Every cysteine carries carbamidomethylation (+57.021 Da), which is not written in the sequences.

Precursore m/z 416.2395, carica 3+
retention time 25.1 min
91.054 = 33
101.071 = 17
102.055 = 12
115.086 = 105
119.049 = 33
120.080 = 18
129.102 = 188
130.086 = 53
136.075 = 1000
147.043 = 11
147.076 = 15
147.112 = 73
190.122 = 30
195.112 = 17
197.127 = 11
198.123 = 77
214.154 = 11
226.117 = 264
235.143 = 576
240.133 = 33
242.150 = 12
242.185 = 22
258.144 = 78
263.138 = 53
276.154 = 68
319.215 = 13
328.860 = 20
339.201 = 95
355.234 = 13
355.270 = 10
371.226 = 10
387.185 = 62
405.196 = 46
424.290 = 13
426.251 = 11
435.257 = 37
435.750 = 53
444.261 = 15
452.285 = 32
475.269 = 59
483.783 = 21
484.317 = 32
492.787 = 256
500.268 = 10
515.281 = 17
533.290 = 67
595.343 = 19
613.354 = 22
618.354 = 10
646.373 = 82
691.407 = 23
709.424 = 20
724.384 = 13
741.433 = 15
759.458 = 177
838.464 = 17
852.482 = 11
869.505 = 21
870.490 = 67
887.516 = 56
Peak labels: 101.071 -> immonium Q | 102.055 -> immonium E | 129.102 -> y1-H2O | 130.086 -> y1-NH3 | 136.075 -> immonium Y | 147.112 -> y1 | 197.127 -> int VP | 198.123 -> int PQ-CO | 214.154 -> int QL-CO | 226.117 -> int PQ | 235.143 -> a2 | 242.150 -> int QL | 242.185 -> int LK | 258.144 -> y2-H2O | 263.138 -> b2 | 276.154 -> y2 | 328.860 -> y8+++ | 339.201 -> int PQL | 355.234 -> int QLL | 355.270 -> int LLK | 371.226 -> y6-H2O++ | 387.185 -> y3-H2O | 405.196 -> y3 | 435.257 -> y7-H2O++ | 435.750 -> y7-NH3++ | 444.261 -> y7++ | 452.285 -> int PQLL | 483.783 -> y8-H2O++ | 492.787 -> y8++ | 500.268 -> int LKEE | 515.281 -> y4-H2O | 533.290 -> y4 | 646.373 -> y5 | 709.424 -> int PQLLKE | 759.458 -> y6 | 869.505 -> y7-H2O | 870.490 -> y7-NH3 | 887.516 -> y7
Top hit: YVPQLLKEEK [99%]
Modifications: none; Monoisotopic mass: 1245.6969 Da; Precursor mass error: -0.2 ppm; Matched intensity: 87%; Backbone bonds with an ion: 8 of 9; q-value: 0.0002; Source protein: Ecto-ADP-ribosyltransferase 3 (ART3, Q13508); Protein positions: 51-60; Organism: Homo sapiens; Observed mass: 1245.697 Da

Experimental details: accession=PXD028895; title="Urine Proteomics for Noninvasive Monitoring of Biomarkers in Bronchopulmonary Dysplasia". The biological material was derived from Homo sapiens. Conditions of this sample: material: urine; time: within 72 hours of birth; extract: MStern Blotting tryptic digest. Digestion enzyme: trypsin. Spectra from Q Exactive, fragmentation method HCD.